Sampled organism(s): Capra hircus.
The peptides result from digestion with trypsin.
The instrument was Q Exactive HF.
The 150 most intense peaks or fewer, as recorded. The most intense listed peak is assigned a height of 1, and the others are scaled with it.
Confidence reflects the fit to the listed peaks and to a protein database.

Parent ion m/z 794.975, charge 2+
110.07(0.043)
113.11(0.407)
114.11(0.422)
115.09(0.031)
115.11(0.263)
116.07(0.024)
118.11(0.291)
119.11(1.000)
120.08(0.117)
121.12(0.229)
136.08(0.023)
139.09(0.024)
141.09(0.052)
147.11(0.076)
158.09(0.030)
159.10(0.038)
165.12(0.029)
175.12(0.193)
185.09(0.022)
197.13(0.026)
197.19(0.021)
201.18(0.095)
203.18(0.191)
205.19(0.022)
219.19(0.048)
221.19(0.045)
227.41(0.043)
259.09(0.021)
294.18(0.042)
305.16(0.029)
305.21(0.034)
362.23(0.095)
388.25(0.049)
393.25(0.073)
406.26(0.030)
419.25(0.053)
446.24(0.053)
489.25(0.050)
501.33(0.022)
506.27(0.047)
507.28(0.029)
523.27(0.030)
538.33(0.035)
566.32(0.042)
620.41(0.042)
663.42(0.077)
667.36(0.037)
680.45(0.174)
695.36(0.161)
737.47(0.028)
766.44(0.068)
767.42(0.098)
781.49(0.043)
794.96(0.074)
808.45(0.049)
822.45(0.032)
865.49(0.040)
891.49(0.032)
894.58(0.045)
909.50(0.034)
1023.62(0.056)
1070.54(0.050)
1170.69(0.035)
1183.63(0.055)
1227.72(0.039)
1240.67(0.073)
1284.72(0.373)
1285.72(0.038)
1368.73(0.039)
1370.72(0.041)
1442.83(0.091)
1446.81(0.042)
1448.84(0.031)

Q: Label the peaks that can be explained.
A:
- y(1), 175.12
- y(6), 680.45
- y(7), 781.49
- y(8), 894.58
- y(9), 1023.62
- y(10), 1170.69
- y(11), 1227.72
- b(1), 362.23
- b(2), 419.25
- b(3), 566.32
- b(4), 695.36
- b(5), 808.45
- b(6), 909.50
- y(1)-NH3, 158.09
- y(6)-NH3, 663.42
- b(6)-H2O, 891.49
- a(3), 538.33
- PPV internal, 294.18
- PPVV internal, 393.25
- reporter, 113.11
- reporter, 114.11
- reporter, 115.11
- reporter, 118.11
- reporter, 119.11
- reporter, 121.12

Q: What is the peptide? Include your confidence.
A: (itraq8)-GGFEITPPVVLR
Confidence in the match: 0.99
Runners-up: nothing close

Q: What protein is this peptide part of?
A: Nucleophosmin (LOC102176453, A0A452EBV7), residues 90 to 101; number of other genes with the same peptide: 2.

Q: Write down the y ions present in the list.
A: y1, y6, y7, y8, y9, y10 and y11.

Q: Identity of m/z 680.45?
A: Ion y(6) is the peak at m/z 680.45: the last 6 residues (PPVVLR), charge 1+.

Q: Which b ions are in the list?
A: b1, b2, b3, b4, b5 and b6.